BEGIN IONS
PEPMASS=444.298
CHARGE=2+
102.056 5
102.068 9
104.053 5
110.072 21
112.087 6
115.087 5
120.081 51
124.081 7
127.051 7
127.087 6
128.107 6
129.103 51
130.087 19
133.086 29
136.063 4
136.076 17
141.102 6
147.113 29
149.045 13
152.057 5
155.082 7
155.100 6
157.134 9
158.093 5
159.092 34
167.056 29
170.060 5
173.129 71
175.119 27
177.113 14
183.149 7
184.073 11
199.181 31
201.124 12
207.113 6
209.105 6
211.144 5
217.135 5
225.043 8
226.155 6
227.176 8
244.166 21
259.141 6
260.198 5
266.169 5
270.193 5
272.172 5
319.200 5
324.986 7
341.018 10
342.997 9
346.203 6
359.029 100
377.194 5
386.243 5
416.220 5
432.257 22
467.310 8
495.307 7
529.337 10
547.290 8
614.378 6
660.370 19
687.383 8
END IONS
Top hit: no peptide assigned
Observed mass: 886.581 Da

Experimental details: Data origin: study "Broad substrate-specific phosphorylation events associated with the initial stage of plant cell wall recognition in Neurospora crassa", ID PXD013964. Sample from Neurospora crassa. Sample details: strain: FGSC 2489; genotype: wild type; medium: Vogel's salts, pre-grown on 2% sucrose; treatment: cellobiose; dose: 0.5%; time: 2 minute; extract: IMAC phosphopeptide enrichment. The digestion used trypsin. Acquisition instrument: Q Exactive.